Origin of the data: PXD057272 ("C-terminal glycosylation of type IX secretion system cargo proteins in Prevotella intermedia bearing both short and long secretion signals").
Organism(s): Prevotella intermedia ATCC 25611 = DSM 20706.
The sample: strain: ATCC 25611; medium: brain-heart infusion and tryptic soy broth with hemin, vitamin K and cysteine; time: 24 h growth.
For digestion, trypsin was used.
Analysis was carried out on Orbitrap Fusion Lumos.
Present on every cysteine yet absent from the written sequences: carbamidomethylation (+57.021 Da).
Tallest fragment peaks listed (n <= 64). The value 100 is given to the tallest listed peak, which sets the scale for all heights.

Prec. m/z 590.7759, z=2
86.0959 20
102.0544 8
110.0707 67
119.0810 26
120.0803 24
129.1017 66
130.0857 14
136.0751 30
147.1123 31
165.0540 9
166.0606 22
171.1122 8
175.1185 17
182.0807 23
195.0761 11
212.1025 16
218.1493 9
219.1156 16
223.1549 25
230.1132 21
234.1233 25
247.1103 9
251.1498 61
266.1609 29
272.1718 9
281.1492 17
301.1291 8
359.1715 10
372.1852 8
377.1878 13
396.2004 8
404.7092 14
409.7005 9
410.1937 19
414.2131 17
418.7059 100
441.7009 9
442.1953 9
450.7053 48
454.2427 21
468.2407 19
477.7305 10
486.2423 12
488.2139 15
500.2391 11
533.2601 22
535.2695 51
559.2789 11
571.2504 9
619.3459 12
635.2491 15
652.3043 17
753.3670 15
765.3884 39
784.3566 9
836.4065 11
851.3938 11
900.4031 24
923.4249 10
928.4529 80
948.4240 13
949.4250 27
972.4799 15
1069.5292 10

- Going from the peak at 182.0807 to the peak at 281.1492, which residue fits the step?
  The gap comes to 99.0685. The residue that fits is valine (V), residue mass 99.0684.

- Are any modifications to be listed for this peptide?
  Modified: yes (oxidation on M7).

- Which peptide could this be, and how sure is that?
  HKPNFEM[Oxidation]VY (confidence 0.95)

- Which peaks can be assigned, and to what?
  182.0807 -> y1+ +Y, 281.1492 -> y2+ +V, 266.1609 -> b2+ +HK, 753.3670 -> b6+, 377.1878 -> b6++, 900.4031 -> b7+ +M[Oxidation], 450.7053 -> b7++, 500.2391 -> b8++ +V, 851.3938 -> y7-CH4SO+, 836.4065 -> b7-CH4SO+, 441.7009 -> b7-H2O++, 442.1953 -> b7-NH3++, 359.1715 -> internal-PNF, 488.2139 -> internal-PNFE, 635.2491 -> internal-PNFEM[Oxidation], 102.0544 -> imm. E, 110.0707 -> imm. H, 120.0803 -> imm. F, 136.0751 -> imm. Y

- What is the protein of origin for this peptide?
  L-threonine 3-dehydrogenase (PI172_0022, A0AAD1BG63), residues 271 to 279; it is shared, with other genes numbering 6.

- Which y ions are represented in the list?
  y1 and y2.

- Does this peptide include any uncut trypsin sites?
  None.